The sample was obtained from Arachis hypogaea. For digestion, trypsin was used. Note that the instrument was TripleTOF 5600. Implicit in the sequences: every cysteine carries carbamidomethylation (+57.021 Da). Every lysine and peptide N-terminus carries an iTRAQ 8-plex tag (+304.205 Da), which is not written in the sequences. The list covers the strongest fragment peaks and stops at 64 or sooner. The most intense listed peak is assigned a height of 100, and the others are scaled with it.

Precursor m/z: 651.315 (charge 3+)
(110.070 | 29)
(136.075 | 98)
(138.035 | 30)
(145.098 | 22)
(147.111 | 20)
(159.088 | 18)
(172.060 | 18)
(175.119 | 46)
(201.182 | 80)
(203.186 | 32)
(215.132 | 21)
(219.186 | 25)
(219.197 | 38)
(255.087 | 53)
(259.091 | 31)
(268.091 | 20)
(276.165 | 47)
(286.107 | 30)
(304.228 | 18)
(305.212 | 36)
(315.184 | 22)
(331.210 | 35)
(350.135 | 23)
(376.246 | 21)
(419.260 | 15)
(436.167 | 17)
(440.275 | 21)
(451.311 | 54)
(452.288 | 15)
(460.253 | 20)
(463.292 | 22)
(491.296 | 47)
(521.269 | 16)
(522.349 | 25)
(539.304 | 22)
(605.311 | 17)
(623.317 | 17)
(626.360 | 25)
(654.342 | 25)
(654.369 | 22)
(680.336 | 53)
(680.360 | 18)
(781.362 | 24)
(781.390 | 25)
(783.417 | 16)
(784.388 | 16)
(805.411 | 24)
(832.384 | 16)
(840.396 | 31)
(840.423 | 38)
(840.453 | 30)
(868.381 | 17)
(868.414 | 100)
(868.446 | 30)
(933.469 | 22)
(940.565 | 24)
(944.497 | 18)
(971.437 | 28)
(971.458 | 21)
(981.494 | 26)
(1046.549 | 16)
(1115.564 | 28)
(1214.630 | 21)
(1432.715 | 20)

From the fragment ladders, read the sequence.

Neutral precursor mass: 1950.923 Da, from m/z 651.315 at charge 3+.

The y series is read from the C-terminus and starts from water plus a proton (19.018):
y1 175.119: +156.101 = R
y(n) 331.210: +156.091 = tentatively R, or G + V, order unknown
y(n) 460.253: +129.043 = E
y(n) 623.317: +163.064 = Y
y(n) 680.336: +57.019 = G
y(n) 781.390: +101.054 = T
y(n) 868.414: +87.024 = S
y(n) 981.494: +113.080 = L/I
The gap from the last y ion to the whole peptide (MH+) is 970.44, which corresponds to a gap, not read here

b series, N-terminal residue first, counted from a proton (1.007):
b1 491.296: +490.289 = W with the terminal +304.21
b(n) 840.423: +349.127 = tentatively W + Y, order unknown
b(n) 971.458: +131.035 = M

That gives W(349.127 Da)MLSTGYE(156.091 Da)R; these steps do not settle the rest. L = Leu or Ile.

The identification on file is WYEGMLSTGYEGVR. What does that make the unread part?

YEG accounts for the 349.127 gap (calc. 349.127).
GV accounts for the 156.091 gap (calc. 156.090).
Total: 1950.945 Da calculated, 1950.923 Da from the precursor.

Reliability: 0.99
Labelled peaks:
mz,ion
136.075,imm Y
175.119,y1
305.212,intact tag
331.210,y3
350.135,internal-YEG
460.253,y4
463.292,a1
491.296,b1
605.311,y5-18
623.317,y5
626.360,a2
680.336,y6
781.390,y7
840.423,b4
868.414,y8
971.458,b5
981.494,y9